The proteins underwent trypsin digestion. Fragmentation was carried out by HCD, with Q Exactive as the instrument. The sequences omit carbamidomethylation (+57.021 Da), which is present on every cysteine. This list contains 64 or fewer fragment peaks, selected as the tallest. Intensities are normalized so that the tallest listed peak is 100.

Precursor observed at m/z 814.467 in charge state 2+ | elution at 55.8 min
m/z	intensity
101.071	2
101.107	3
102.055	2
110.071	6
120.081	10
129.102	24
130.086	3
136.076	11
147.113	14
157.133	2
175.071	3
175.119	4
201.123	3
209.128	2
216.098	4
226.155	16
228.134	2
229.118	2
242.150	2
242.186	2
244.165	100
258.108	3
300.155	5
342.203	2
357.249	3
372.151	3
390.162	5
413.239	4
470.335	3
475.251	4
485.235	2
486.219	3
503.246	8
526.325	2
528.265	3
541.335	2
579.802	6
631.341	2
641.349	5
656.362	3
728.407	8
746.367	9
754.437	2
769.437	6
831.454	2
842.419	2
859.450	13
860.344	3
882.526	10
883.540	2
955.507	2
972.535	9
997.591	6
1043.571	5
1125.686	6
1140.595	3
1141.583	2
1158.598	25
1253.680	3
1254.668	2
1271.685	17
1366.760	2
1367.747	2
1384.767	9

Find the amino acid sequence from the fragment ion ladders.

The precursor has m/z 814.467 and charge 2+, which gives a neutral mass of 1626.919 Da.

The y ladder begins at 19.018 (water plus a proton) and is read from the C-terminus:
y1 147.113: +128.095 = K
y2 244.165: +97.052 = P
y3 357.249: +113.084 = L/I
y4 470.335: +113.086 = L/I
y(n) 997.591: +527.256 = a gap that this step does not resolve
y(n) 1125.686: +128.095 = K
From the final y ion to the full peptide (MH+): 502.24 = a gap that this step does not resolve

b series, reading in from the N-terminus, initial value a proton (1.007):
b2 175.071: +174.064 = perhaps S + S
b4 390.162: +215.091 = a mass that would fit N + T, or Q + S
b5 503.246: +113.084 = L/I
b6 631.341: +128.095 = K
b7 746.367: +115.026 = D
b8 859.450: +113.083 = L/I
b9 972.535: +113.085 = L/I
b10 1043.571: +71.036 = A
b11 1158.598: +115.027 = D
b12 1271.685: +113.087 = L/I
b13 1384.767: +113.082 = L/I
Interval from the last b ion to the full peptide (MH+ less H2O): 225.15 = a mass that would fit K + P

Sequence with mass gaps: (174.064 Da)(215.091 Da)LKDLLADLLPK. L = Leu or Ile.

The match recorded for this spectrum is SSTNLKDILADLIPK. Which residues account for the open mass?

174.064 = SS (calculated 174.064)
215.091 = TN (calculated 215.091)
The whole peptide comes to 1626.919 Da, against 1626.919 measured.

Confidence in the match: 99%
Matched peaks: 147.113 is y1, 244.165 is y2, 357.249 is y3, 470.335 is y4, 997.591 is y9, 1125.686 is y10, 175.071 is b2, 390.162 is b4, 503.246 is b5, 631.341 is b6, 746.367 is b7, 859.450 is b8, 972.535 is b9, 1043.571 is b10, 1158.598 is b11, 579.802 is b11++, 1271.685 is b12, 1384.767 is b13, 129.102 is y1-H2O, 130.086 is y1-NH3, 226.155 is y2-H2O, 258.108 is b3-H2O, 372.151 is b4-H2O, 485.235 is b5-H2O, 486.219 is b5-NH3, 842.419 is b8-NH3, 955.507 is b9-NH3, 1140.595 is b11-H2O, 1253.680 is b12-H2O, 1366.760 is b13-H2O, 1367.747 is b13-NH3, 475.251 is a5, 831.454 is a8, 201.123 is int(DI-CO), 216.098 is int(TN), 228.134 is int(NL), 229.118 is int(DI), 242.186 is int(LK), 300.155 is int(LAD), 342.203 is int(DIL), 413.239 is int(DILA), 101.107 is imm(K)